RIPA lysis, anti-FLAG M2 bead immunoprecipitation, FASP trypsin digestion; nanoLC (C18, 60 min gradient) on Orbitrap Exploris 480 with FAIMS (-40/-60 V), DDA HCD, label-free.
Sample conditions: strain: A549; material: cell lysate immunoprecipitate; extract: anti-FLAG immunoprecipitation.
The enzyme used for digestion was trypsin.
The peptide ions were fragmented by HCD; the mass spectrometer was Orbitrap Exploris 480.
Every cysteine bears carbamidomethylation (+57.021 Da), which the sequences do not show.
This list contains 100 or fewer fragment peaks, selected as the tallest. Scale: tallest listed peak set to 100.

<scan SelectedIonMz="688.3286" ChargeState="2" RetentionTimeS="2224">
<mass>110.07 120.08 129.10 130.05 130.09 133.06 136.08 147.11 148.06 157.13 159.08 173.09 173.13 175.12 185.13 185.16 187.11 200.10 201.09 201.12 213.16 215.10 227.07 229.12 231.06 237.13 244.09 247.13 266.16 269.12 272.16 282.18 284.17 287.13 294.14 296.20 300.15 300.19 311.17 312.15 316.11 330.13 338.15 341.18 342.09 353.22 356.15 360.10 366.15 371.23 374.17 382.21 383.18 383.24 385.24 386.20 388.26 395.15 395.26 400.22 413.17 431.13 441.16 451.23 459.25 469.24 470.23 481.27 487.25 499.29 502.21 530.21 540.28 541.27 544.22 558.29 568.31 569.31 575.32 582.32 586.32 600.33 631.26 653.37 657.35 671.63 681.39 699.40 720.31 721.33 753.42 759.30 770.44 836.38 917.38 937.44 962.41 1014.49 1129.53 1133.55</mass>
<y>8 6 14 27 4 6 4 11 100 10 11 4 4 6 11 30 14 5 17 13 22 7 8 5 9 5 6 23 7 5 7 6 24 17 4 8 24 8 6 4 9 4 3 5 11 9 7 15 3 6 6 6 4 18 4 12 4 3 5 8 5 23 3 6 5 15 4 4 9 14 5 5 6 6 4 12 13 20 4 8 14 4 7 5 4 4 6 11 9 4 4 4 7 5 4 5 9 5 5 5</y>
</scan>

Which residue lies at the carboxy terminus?
E = glutamate.

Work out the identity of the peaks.
148.06 y_1 +E; 247.13 y_2 +V; 213.16 b_2 +IV; 300.19 b_3 +S; 371.23 b_4 +A; 499.29 b_5 +Q; 586.32 b_6 +S; 699.40 b_7 +L; 770.44 b_8 +A; 1129.53 b_11 +EDD; 130.05 y_1-H2O; 229.12 y_2-H2O; 282.18 b_3-H2O; 353.22 b_4-H2O; 481.27 b_5-H2O; 568.31 b_6-H2O; 681.39 b_7-H2O; 185.16 a_2; 269.12 internal SAQ-H2O; 272.16 internal SLA; 287.13 internal SAQ; 316.11 internal AED; 330.13 internal DDV; 342.09 internal EDD-H2O; 360.10 internal EDD; 374.17 internal SAQS; 386.20 internal VSAQ; 400.22 internal AQSL

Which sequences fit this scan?
#1 IVSAQSLAEDDVE	confident